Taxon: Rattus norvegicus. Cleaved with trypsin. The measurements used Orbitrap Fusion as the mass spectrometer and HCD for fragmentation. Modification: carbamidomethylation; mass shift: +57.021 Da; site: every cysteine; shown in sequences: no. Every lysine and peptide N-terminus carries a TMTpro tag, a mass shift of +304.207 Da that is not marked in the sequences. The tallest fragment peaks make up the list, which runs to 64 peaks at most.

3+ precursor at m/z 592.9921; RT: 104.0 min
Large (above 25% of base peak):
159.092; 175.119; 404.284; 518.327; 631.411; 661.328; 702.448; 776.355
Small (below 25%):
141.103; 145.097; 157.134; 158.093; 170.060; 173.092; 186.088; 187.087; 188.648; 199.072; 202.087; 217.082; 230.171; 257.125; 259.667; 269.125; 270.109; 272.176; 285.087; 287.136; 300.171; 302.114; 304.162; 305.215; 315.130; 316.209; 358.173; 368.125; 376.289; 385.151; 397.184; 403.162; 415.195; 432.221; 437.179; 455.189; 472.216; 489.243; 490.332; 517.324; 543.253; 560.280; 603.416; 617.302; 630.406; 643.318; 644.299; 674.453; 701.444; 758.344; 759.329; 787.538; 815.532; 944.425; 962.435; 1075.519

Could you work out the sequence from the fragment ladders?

The precursor, m/z 592.9921 with charge state 3+, has neutral mass 1775.954 Da.

Series: y; read from: C-terminus; start: water plus a proton (19.018):
y1 175.119: +156.101 = R
y2 304.162: +129.043 = E
y3 432.221: +128.059 = Q
y4 489.243: +57.022 = G
y5 560.280: +71.037 = A
y6 661.328: +101.048 = T
y7 776.355: +115.027 = D
y8 962.435: +186.080 = W
y9 1075.519: +113.084 = L/I
Difference between MH+ and the last y ion: 701.44 = a stretch that the mass alone does not identify

The b series is read from the N-terminus and starts from a proton (1.007):
b1 404.284: +403.277 = V with the terminal +304.21
b2 518.327: +114.043 = N
b3 631.411: +113.084 = L/I
b4 702.448: +71.037 = A
b5 815.532: +113.084 = L/I

The match is VNLAIWDTAGQER (calculated mass 1775.949 Da). The ladders do not distinguish L from I.

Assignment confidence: 99%
Matched peaks: y1 (175.119), y2 (304.162), y3 (432.221), y4 (489.243), y5 (560.280), y6 (661.328), y7 (776.355), y8 (962.435), y9 (1075.519), b1 (404.284), b2 (518.327), b3 (631.411), b4 (702.448), b5 (815.532), y1-NH3 (158.093), y2-NH3 (287.136), y3-NH3 (415.195), y4-NH3 (472.216), y5-NH3 (543.253), y6-H2O (643.318), y6-NH3 (644.299), y7-H2O (758.344), y7-NH3 (759.329), y8-H2O (944.425), a1 (376.289), a2 (490.332), a3 (603.416), a4 (674.453), a5 (787.538), int(TA-CO) (145.097), int(TA) (173.092), int(GQ) (186.088), int(DT-H2O) (199.072), int(DT) (217.082), int(AGQ) (257.125), int(IW-CO) (272.176), int(IW) (300.171), int(WD) (302.114), int(GQE) (315.130), int(TAGQ) (358.173), int(WDT-H2O) (385.151), int(WDT) (403.162), immonium W (159.092), intact tag (305.215)